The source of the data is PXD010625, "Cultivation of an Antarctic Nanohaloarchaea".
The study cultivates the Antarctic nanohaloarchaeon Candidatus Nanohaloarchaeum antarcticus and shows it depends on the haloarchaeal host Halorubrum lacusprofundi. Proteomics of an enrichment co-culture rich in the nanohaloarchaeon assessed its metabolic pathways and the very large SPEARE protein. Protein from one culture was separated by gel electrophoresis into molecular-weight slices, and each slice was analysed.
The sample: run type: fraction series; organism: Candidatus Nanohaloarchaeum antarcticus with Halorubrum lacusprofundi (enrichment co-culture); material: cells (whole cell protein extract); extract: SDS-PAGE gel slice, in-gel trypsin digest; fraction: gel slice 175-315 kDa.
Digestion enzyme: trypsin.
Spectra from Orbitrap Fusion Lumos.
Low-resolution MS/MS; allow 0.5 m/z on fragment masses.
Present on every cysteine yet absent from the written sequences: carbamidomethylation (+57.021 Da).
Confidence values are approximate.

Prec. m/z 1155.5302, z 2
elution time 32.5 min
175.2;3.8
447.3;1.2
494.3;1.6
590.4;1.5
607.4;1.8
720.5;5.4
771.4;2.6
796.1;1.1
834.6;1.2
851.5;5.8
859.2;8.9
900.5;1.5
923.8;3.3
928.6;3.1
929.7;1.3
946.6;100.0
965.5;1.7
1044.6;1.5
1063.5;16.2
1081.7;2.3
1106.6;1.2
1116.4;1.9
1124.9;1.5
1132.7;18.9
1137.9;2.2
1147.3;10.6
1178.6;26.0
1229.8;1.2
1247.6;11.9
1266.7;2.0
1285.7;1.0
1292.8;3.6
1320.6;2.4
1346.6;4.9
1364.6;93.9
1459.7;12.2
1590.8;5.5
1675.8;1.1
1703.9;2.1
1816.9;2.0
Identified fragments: 175.2 y(1) +R | 494.3 y(4) +GFD | 607.4 y(5) +L | 720.5 y(6) +I | 946.6 y(8) +PE | 1132.7 y(10) +AD | 1247.6 y(11) +D | 1459.7 y(13) +PD | 859.2 y(15)^2 +TR | 923.8 y(16)^2 +E | 851.5 b(7) | 1063.5 b(9) +PD | 1178.6 b(10) +D | 1364.6 b(12) +AD | 1590.8 b(14) +PE | 1703.9 b(15) +I | 1816.9 b(16) +L | 590.4 y(5)-NH3 | 928.6 y(8)-H2O | 1044.6 y(9)-NH3 | 447.3 b(4)-H2O | 1346.6 b(12)-H2O | 929.7 y(8)-H2O iso1
Candidate: FTSEETRPDDADPEILGFDR - confident, 99%
Mods: none
Bond coverage: 10 of 19
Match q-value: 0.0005
Stretches of unproven order: F1-E4, T6-R7, P8-D9, A11-D12, P13-E14, G17-D19